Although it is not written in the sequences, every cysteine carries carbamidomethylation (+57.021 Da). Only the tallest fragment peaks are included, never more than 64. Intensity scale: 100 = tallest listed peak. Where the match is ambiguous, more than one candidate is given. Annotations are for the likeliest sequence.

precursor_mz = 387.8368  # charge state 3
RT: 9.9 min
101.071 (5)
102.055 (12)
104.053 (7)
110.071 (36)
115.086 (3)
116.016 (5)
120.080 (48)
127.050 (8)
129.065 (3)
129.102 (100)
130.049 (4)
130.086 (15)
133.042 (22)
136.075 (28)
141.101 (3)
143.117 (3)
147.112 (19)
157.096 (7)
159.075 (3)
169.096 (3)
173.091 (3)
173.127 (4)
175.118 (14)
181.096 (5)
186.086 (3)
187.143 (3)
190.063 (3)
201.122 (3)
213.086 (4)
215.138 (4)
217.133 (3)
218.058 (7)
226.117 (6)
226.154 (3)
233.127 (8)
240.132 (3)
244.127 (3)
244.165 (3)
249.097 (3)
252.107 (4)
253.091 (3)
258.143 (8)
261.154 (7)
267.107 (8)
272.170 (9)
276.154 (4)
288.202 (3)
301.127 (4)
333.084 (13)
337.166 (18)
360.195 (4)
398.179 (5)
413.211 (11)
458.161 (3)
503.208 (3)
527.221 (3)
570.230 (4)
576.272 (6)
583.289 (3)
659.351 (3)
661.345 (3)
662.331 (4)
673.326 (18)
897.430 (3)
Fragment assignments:
147.112,y1 +K
276.154,y2 +E
413.211,y3 +H
576.272,y4 +Y
673.326,y5 +P
337.166,y5^2
503.208,y8^2 +CGD
157.096,b2 +GV
130.086,y1-NH3
258.143,y2-H2O
129.102,a2
190.063,internal CG-CO
213.086,internal DP
218.058,internal CG
249.097,internal HE-H2O
267.107,internal HE
301.127,internal YH
333.084,internal CGD
398.179,internal PYH
527.221,internal PYHE
102.055,imm E
110.071,imm H
133.042,imm C(cam)
136.075,imm Y
Best match: GVCGDPYHEK [99%]
Modified residues: only the fixed ones
Explained intensity: 63%
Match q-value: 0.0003
Source protein: Uncharacterized protein LOC116290838 (LOC116290838, A0A6P8HMD9)
Neutral mass: 1160.489 Da
Peptide ends: one end was not made by the enzyme

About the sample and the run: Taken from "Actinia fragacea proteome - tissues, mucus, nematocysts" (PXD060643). Material from Actinia fragacea was analysed. Sample conditions: extract: SDT buffer protein extract, trypsin digest. The digestion used trypsin. Recorded with HCD fragmentation (instrument: Q Exactive HF).